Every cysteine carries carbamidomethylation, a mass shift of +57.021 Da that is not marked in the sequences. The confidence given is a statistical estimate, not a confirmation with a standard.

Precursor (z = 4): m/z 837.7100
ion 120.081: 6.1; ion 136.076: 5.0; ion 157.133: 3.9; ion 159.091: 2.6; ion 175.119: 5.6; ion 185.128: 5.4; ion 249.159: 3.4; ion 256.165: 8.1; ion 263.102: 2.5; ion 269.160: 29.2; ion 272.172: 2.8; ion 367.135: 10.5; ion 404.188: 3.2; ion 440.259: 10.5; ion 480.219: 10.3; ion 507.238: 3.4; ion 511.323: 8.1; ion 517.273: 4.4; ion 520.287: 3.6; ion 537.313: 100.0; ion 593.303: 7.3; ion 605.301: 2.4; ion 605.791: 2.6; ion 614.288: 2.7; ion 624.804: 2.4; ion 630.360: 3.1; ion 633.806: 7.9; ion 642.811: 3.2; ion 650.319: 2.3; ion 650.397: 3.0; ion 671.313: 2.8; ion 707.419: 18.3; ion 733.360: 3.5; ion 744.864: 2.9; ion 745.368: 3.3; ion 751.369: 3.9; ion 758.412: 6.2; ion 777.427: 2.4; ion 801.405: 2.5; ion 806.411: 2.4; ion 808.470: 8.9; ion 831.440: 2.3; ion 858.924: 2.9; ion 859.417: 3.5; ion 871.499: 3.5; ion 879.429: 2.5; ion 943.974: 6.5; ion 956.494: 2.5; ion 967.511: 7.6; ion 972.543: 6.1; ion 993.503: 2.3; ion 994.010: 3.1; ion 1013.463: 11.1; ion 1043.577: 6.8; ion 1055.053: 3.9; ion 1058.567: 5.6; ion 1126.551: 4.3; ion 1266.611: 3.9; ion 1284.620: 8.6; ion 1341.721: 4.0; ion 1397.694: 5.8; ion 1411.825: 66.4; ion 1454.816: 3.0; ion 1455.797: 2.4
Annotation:
  175.119 y1
  272.172 y2
  440.259 y4
  537.313 y5
  269.160 y5^2
  650.397 y6
  707.419 y7
  808.470 y8
  1341.721 y13
  1454.816 y14
  967.511 y18^2
  1058.567 b29^3
  520.287 y5-NH3
  801.405 b7-H2O
  263.102 FD internal
  367.135 DNH internal
  480.219 DNHL internal
  120.081 F immonium
  136.076 Y immonium
Ranked matches: {"IKVYEGERPLTKDNHLLGTFDLTGIPPAPR": "90%"}
PTMs: none
Molecular formula: C152H243N41O44
Calculated monoisotopic mass: 3346.8038 Da
Explained intensity: 49%
Cleavages seen: 10 of 29
Observed mass: 3346.811 Da

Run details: Species of origin: Homo sapiens. Fragmentation method: HCD.